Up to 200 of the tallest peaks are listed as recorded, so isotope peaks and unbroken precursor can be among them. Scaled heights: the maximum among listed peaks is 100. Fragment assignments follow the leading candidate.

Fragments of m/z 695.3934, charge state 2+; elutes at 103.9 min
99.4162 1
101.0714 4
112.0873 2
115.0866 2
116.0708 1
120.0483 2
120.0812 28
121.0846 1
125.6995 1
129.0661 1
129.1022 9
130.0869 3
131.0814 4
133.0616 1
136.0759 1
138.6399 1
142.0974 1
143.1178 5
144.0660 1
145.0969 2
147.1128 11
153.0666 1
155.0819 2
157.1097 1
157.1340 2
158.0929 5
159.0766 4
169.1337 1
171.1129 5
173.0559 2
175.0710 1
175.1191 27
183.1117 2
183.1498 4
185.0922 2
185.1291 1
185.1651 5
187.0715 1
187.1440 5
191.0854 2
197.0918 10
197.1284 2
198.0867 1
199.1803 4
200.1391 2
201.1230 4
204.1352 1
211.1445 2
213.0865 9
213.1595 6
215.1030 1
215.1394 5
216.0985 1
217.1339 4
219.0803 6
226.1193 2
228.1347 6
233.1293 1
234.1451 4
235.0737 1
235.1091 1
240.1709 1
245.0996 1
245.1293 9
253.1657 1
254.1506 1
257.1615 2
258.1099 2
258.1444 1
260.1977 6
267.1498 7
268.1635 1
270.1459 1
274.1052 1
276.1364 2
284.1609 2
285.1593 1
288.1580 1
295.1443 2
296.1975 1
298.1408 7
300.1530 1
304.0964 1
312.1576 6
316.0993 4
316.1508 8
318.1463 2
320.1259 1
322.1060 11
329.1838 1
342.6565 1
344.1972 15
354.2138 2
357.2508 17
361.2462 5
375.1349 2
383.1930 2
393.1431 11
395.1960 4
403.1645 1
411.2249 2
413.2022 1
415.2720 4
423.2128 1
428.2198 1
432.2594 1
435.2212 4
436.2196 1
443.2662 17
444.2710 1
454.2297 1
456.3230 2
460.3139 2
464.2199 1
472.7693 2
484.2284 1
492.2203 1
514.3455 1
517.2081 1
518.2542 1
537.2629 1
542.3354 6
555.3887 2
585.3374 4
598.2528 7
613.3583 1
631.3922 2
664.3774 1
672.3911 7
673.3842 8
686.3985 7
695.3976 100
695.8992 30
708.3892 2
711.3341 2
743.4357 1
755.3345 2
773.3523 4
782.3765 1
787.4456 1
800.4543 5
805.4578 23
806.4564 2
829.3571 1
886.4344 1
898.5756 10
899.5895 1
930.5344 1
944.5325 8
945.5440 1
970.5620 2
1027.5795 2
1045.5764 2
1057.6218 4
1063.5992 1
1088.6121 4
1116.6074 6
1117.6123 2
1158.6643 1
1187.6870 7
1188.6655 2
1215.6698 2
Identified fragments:
ion	m/z
imm. F	120.0812
imm. F 13C	121.0846
y1-H2O	129.1022
y1-NH3	130.0869
y1	147.1128
b2	175.0710
b3-CH4SO	258.1099
y2	260.1977
int. AVP	268.1635
int. VVP	296.1975
b3-H2O	304.0964
int. M[+15.9949]AV	318.1463
b3	322.1060
int. VPF	344.1972
y3	357.2508
b4-H2O	375.1349
b4	393.1431
int. VPFV	443.2662
int. VPFV 13C	444.2710
y4	456.3230
a5	464.2199
b5	492.2203
int. PFVVV	542.3354
y5	555.3887
precursor-H2O^2	686.3985
precursor^2	695.3976
precursor^2 13C	695.8992
y8	898.5756
Leading candidate: SSM[+15.9949]AVPFVVVPLK
Assignment confidence: 99%
Formula: C65H108N14O17S
Calculated monoisotopic mass: 1388.7738 Da
Error: -1.1 ppm
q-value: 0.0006
Source protein: Complement C3 (C3, A0ABI8ASK7)
Protein positions: 893-905
Species: Felis catus
Observed mass: 1388.772 Da
Order not shown by the fragments: P6-V8

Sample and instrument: The analysed material came from Felis catus. Recorded for this sample: material: brain tissue; health: healthy. For digestion, trypsin was used. Mass spectrometer: Q Exactive HF. Fragmentation method: HCD.